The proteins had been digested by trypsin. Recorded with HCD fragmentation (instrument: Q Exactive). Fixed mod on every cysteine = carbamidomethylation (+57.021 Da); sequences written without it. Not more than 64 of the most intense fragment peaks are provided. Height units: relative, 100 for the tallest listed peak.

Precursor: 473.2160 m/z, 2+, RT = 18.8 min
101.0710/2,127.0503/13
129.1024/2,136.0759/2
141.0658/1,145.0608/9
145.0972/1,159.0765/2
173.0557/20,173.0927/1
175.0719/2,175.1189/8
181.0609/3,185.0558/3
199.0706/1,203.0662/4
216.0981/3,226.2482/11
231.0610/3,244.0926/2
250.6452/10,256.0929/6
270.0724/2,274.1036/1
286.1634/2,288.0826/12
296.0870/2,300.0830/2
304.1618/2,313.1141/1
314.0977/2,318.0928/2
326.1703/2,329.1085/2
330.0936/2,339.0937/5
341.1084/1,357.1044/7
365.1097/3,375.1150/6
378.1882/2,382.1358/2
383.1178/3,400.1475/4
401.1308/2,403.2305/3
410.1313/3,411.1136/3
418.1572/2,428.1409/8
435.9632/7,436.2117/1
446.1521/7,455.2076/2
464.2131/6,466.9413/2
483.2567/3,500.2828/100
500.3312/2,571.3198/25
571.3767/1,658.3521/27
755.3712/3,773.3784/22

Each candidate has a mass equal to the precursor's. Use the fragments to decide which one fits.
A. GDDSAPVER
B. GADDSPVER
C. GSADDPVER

Pick A, GDDSAPVER. Matched b and y ions: 13 for A, 7 for B and 8 for C.

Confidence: 0.99
Assigned peaks: 141.0658 = int SA-H2O | 145.0608 = a2 | 159.0765 = int SA | 173.0557 = b2 | 175.0719 = int DS-CO | 175.1189 = y1 | 185.0558 = int DS-H2O | 203.0662 = int DS | 231.0610 = int DD | 250.6452 = y4^2+ | 256.0929 = int DSA-H2O | 270.0724 = b3-H2O | 274.1036 = int DSA | 286.1634 = y5^2+ | 288.0826 = b3 | 300.0830 = int DDS-H2O | 304.1618 = y2 | 318.0928 = int DDS | 326.1703 = int PVE | 357.1044 = b4-H2O | 375.1150 = b4 | 378.1882 = y7-H2O^2+ | 403.2305 = y3 | 418.1572 = a5 | 428.1409 = b5-H2O | 446.1521 = b5 | 464.2131 = p-H2O^2+ | 483.2567 = y4-NH3 | 500.2828 = y4 | 571.3198 = y5 | 658.3521 = y6 | 755.3712 = y7-H2O | 773.3784 = y7